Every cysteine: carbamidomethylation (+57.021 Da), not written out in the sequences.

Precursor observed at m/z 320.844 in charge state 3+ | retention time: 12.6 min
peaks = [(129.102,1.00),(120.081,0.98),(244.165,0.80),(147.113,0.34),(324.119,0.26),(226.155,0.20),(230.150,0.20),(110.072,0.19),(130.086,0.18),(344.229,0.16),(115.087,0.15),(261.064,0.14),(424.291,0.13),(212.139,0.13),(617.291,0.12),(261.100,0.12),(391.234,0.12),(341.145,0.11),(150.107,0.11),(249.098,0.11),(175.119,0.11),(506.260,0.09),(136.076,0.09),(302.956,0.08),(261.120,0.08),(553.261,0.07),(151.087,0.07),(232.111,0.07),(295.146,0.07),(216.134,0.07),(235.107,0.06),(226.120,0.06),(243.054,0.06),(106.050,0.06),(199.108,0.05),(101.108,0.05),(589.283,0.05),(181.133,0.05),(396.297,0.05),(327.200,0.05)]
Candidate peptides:
* KTPQDFPK (firm, 99%)
PTMs: none
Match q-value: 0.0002
Taxon: Salmo salar
Measured neutral mass: 959.510 Da
Stretches of unproven order: K1-T2
Marked peaks: a1 (101.108) | imm F (120.081) | y1-H2O (129.102) | y1-NH3 (130.086) | y1 (147.113) | internal TP (199.108) | b2-H2O (212.139) | internal PQ (226.120) | y2-H2O (226.155) | b2 (230.150) | y2 (244.165) | b3 (327.200) | internal PQD (341.145) | y3 (391.234) | y4 (506.260) | b5-NH3 (553.261) | y5-NH3 (617.291)

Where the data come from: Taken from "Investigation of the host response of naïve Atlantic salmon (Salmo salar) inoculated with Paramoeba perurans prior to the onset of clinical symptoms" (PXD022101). The sample comes from Salmo salar. Conditions of this sample: material: blood serum. Protein cleavage by trypsin. Instrument = Q Exactive; fragmentation = HCD.